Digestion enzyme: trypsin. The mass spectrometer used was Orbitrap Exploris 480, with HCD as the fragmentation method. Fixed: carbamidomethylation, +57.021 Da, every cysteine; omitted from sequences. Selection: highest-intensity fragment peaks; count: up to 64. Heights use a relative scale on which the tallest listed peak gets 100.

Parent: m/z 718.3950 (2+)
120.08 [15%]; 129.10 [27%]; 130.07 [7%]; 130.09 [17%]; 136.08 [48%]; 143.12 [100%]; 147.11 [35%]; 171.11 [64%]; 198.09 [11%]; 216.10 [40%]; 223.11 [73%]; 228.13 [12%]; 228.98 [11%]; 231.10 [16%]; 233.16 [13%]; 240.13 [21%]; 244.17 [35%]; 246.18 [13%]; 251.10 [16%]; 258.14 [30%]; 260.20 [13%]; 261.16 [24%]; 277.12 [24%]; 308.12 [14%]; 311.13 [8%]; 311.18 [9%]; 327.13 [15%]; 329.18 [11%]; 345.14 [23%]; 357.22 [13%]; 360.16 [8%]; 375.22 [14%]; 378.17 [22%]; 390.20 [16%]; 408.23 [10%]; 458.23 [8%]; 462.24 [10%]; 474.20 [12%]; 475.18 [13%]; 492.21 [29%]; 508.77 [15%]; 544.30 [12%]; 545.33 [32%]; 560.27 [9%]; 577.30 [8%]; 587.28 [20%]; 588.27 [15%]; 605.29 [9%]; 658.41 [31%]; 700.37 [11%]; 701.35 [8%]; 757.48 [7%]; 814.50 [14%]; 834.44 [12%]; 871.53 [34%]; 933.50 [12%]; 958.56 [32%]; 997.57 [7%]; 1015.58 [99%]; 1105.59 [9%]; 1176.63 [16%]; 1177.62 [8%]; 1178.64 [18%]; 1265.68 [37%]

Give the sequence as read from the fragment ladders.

The precursor at m/z 718.3950, charge 2+, has a neutral mass of 1434.775 Da.

y ladder as read from the C-terminus, with water plus a proton (19.018) as the base:
y1 147.11: +128.09 = K
y2 246.18: +99.07 = V
y3 375.22: +129.04 = E
y5 545.33: +170.11 = a gap consistent with A + V, or G + L/I
y6 658.41: +113.08 = L/I
y7 757.48: +99.07 = V
y8 814.50: +57.02 = G
y9 871.53: +57.03 = G
y10 958.56: +87.03 = S
y11 1015.58: +57.02 = G
y12 1178.64: +163.06 = Y
y13 1265.68: +87.04 = S
Last y -> MH+ (whole peptide): 170.10 = a gap consistent with A + V, or G + L/I

b series read N-terminus first; origin at a proton (1.007):
b2 171.11: +170.10 = a gap consistent with A + V, or G + L/I
b3 258.14: +87.03 = S

These steps get as far as [170.10]SYGSGGVL[170.11]EVK, leaving the gaps open. Leu and Ile weigh the same, so both are written L.

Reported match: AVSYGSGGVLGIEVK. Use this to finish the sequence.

170.10 = AV (calculated 170.106)
170.11 = GI (calculated 170.106)
Whole peptide: calculated 1434.772 Da, measured 1434.775.

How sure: 0.99
Marked peaks: 129.10 -> y1-H2O | 130.09 -> y1-NH3 | 136.08 -> imm. Y | 143.12 -> a2 | 147.11 -> y1 | 171.11 -> b2 | 223.11 -> int(SY-CO) | 240.13 -> b3-H2O | 246.18 -> y2 | 251.10 -> int(SY) | 258.14 -> b3 | 308.12 -> int(SYG) | 357.22 -> y3-H2O | 375.22 -> y3 | 545.33 -> y5 | 658.41 -> y6 | 757.48 -> y7 | 814.50 -> y8 | 871.53 -> y9 | 958.56 -> y10 | 997.57 -> y11-H2O | 1015.58 -> y11 | 1178.64 -> y12 | 1265.68 -> y13